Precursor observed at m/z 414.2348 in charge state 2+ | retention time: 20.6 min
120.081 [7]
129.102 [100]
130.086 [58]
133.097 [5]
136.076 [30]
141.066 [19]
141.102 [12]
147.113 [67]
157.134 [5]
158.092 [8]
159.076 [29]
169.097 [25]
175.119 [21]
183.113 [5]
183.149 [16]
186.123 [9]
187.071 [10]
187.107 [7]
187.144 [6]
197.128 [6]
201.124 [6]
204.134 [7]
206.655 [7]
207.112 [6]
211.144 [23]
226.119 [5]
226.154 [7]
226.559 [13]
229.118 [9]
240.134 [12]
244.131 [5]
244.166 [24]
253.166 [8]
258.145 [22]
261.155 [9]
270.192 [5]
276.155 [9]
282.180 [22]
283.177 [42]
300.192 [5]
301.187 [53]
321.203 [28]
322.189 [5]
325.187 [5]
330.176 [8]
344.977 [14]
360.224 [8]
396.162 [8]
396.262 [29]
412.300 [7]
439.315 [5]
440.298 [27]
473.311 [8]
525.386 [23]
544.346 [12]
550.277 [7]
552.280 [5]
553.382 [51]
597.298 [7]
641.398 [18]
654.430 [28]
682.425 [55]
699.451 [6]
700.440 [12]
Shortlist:
1. GEPAIVNK - 0.99
Modifications: none; Chemical formula: C36H62N10O12; Calculated mass: 826.4549 Da; Explained intensity: 33%; Cleavages seen: 6 of 7; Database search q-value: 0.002; Source protein: tRNA(Met) cytidine acetate ligase (tmcAL, H9UEY4); Species: Fervidobacterium pennivorans; Neutral mass: 826.455 Da
Peak assignments: y1 147.11, y2 261.16, y3 360.22, y4 473.31, y5 544.35, y6 641.40, y6++ 321.20, b2 187.07, y1-H2O 129.10, y1-NH3 130.09, y2-NH3 244.13, a2 159.08, internal PAI 282.18

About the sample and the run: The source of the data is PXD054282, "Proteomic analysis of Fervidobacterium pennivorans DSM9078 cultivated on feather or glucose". In terms of species, the sample is from Fervidobacterium pennivorans DSM 9078. Experimental condition: strain: DSM 9078; genome: CP003260. The enzyme used for digestion was trypsin. The instrument was Orbitrap Exploris 480.